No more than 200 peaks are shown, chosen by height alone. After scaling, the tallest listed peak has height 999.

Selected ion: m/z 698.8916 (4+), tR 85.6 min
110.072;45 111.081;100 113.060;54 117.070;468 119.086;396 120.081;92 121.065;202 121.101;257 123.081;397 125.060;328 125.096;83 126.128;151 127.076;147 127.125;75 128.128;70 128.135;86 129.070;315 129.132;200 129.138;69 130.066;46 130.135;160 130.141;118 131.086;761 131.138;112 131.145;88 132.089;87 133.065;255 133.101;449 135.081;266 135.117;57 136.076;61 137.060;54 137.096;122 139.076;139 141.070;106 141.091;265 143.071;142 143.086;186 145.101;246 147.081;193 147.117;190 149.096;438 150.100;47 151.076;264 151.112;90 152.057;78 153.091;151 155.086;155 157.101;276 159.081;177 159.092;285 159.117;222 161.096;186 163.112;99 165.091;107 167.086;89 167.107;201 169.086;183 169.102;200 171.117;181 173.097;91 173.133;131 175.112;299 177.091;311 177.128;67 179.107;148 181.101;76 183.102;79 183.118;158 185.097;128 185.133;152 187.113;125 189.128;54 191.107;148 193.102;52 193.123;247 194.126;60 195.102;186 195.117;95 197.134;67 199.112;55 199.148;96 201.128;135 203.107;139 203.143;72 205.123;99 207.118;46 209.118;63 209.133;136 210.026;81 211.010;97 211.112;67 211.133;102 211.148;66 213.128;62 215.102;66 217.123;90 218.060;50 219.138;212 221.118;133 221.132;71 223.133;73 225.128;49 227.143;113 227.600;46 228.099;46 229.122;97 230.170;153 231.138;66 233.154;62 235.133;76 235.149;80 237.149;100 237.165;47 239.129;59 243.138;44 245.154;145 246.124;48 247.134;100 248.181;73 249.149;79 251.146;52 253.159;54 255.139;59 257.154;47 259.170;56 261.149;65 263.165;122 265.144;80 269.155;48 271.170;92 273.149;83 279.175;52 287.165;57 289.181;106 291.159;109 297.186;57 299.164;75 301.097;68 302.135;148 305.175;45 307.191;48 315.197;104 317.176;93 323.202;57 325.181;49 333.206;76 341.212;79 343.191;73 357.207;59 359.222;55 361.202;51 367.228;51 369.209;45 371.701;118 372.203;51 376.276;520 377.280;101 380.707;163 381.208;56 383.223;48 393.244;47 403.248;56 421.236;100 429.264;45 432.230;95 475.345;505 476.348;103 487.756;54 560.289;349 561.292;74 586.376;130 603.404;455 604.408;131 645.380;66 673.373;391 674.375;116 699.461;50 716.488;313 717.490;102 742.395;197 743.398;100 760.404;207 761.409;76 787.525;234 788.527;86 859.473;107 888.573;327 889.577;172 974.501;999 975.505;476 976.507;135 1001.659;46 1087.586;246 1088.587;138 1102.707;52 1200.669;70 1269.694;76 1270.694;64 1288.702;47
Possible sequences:
  (tmt)-SDQLSVDIISWGC(cam)TITALQVK(tmt)	99%
Chemical formula: C118[13C]8H208N28[15N]2O38S
Calculated mass: 2791.5196 Da
Explained intensity: 32%
Backbone bonds with an ion: 16 of 20
From protein: Galactose mutarotase (Galm, Q8K157)
Residues: 26-46
Species: Mus musculus
Neutral mass: 2791.537 Da
Stretches of unproven order: S1-D2, S10-C13
Peak identities: 376.276 is y1; 475.345 is y2; 603.404 is y3; 716.488 is y4; 787.525 is y5; 888.573 is y6; 1001.659 is y7; 1102.707 is y8; 432.230 is b2; 560.289 is b3; 673.373 is b4; 760.404 is b5; 859.473 is b6; 974.501 is b7; 1087.586 is b8; 1200.669 is b9; 586.376 is y3-NH3; 742.395 is b5-H2O; 1269.694 is b10-H2O; 645.380 is a4; 302.135 is SVD internal; 159.092 is imm. W; 230.170 is whole tag; 126.128 is tag reporter; 127.125 is tag reporter; 128.128 is tag reporter; 128.135 is tag reporter; 129.132 is tag reporter; 129.138 is tag reporter; 130.135 is tag reporter; 130.141 is tag reporter; 131.138 is tag reporter; 131.145 is tag reporter; 377.280 is y1+i; 476.348 is y2+i; 561.292 is b3+i; 604.408 is y3+i; 674.375 is b4+i; 717.490 is y4+i; 743.398 is b5-H2O+i; 761.409 is b5+i; 788.527 is y5+i; 889.577 is y6+i; 975.505 is b7+i; 976.507 is b7+2i; 1088.587 is b8+i; 1270.694 is b10-H2O+i

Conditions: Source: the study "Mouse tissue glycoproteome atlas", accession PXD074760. The biological source of the sample is Mus musculus. This study builds a tissue-resolved N-glycoproteome and proteome atlas of adult male and female C57BL/6N mice across 19 tissues to find sex-linked glycosylation differences. For each tissue, digests from five male and five female mice plus a pooled reference were TMT11plex-labelled, then analysed as HILIC-enriched glycopeptide and unenriched peptide fractions. Experimental condition: strain: C57BL/6N; material: small intestine; extract: glycopeptide enriched (ZIC-HILIC); sex: 5 male and 5 female mice plus pooled reference in one TMT set. Proteolysis was carried out with trypsin. Which instrument and fragmentation? Orbitrap Exploris 240 and HCD.